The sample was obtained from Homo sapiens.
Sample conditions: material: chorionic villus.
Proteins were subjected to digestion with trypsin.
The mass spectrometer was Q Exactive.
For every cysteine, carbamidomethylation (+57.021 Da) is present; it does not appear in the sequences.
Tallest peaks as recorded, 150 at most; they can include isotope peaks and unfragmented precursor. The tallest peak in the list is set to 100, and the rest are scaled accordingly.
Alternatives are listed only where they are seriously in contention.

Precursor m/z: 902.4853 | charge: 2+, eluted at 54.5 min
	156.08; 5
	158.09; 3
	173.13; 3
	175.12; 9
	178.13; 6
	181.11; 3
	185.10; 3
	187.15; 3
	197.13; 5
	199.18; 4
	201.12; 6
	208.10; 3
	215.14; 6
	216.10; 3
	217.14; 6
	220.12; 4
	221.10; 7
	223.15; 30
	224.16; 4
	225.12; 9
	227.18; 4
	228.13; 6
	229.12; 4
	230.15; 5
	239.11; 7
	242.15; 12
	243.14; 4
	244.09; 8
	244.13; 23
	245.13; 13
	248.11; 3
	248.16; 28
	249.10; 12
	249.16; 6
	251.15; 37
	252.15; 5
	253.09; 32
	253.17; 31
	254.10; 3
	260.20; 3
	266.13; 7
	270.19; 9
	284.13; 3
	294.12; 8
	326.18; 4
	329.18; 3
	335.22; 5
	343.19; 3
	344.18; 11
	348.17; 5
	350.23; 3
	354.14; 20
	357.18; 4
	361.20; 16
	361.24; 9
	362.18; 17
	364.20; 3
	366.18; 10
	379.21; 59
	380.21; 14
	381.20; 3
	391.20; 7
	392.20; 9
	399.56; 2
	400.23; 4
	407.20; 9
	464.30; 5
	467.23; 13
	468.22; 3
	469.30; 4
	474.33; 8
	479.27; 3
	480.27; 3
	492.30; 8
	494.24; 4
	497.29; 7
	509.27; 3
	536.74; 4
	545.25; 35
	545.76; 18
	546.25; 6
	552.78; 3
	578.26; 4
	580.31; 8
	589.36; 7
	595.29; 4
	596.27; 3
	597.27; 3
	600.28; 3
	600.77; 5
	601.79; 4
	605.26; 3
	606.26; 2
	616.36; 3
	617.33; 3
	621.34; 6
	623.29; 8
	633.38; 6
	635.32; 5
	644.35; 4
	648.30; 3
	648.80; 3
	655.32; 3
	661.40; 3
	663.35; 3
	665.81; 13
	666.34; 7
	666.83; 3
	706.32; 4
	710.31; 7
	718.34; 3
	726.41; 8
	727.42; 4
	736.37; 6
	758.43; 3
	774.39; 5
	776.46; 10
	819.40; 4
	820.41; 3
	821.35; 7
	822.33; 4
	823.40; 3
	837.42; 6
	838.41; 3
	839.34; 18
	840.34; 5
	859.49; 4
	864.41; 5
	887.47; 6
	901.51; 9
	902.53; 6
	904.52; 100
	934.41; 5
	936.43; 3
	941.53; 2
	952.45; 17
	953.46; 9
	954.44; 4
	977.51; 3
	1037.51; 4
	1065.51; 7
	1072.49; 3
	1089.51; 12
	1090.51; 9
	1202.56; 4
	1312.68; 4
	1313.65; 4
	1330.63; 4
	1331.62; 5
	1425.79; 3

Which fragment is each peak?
[(248.16, "y2"), (361.24, "y3"), (474.33, "y4"), (589.36, "y5"), (726.41, "y6"), (1312.68, "y11"), (242.15, "b2"), (379.21, "b3"), (492.30, "b4"), (621.34, "b5"), (864.41, "b7"), (977.51, "b8"), (1330.63, "b11"), (665.81, "b11++"), (230.15, "y2-H2O"), (837.42, "y14-NH3++"), (225.12, "b2-NH3"), (361.20, "b3-H2O"), (362.18, "b3-NH3"), (718.34, "b6-NH3"), (464.30, "a4"), (354.14, "internal THD"), (494.24, "internal HLEN"), (249.16, "y2 13C"), (380.21, "b3 13C"), (727.42, "y6 13C")]

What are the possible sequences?
LQHLENELTHDIITK - high, 99%

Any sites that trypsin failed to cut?
Zero missed sites.

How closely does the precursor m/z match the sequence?
theoretical_mz=902.4836; error=+1.9 ppm.

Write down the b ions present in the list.
b2, b3, b4, b5, b7, b8 and b11.